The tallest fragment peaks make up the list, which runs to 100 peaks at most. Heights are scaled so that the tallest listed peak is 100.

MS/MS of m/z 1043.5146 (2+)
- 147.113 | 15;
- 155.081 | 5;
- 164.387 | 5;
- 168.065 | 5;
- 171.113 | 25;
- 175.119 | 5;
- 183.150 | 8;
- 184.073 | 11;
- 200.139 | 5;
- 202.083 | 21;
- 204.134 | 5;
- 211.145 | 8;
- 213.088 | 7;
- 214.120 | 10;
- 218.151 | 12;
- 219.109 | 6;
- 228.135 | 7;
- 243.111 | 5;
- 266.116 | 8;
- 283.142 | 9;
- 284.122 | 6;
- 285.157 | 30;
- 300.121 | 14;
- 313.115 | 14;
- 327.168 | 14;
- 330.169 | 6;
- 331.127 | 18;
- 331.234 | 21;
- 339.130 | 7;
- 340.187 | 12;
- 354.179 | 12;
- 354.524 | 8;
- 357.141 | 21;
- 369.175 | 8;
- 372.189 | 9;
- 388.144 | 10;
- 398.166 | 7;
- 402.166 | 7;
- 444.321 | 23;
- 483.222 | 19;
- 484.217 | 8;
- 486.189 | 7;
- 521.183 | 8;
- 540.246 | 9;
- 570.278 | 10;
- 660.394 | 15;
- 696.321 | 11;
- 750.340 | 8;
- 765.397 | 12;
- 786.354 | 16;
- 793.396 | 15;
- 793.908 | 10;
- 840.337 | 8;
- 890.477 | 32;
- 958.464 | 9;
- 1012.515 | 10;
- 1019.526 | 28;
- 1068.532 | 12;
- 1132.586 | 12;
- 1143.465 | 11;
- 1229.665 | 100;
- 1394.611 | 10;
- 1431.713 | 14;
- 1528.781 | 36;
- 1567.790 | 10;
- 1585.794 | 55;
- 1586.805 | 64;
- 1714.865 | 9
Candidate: AVNSEGPSDPLETETDILAK (almost certain)
Modified residues: none; Molecular formula: C88H144N22O36; Theoretical neutral mass: 2085.0114 Da; Cleavages seen: 14 of 19; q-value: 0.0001; Observed mass: 2085.015 Da; Order not shown by the fragments: A1-V2, S8-D9, P10-L11, T13-E14, T15-D16
Ion assignments: 147.113 y1+, 155.081 internal GP, 171.113 b2+, 183.150 internal PL-CO, 184.073 internal NS-H2O, 200.139 y2-H2O+, 202.083 internal NS, 211.145 internal PL, 213.088 internal DP, 214.120 internal VN, 218.151 y2+, 266.116 internal EGP-H2O, 284.122 internal EGP, 285.157 b3+, 300.121 internal PSD, 313.115 internal NSE-H2O, 330.169 internal TDI, 331.127 internal NSE, 331.234 y3+, 340.187 internal PLE, 354.179 b4-H2O+, 357.141 internal GPSD, 372.189 b4+, 388.144 internal NSEG, 444.321 y4+, 483.222 b5-H2O+, 540.246 b6-H2O+, 570.278 internal PLETE, 660.394 y6+, 793.396 y15++, 840.337 b9-NH3+, 890.477 y8+, 958.464 y18++, 1019.526 y9+, 1229.665 y11+, 1431.713 y13+, 1528.781 y14+, 1567.790 y15-H2O+, 1585.794 y15+, 1586.805 y15+ 13C, 1714.865 y16+

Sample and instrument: Cleavage enzyme: trypsin. The peptide ions were fragmented by HCD.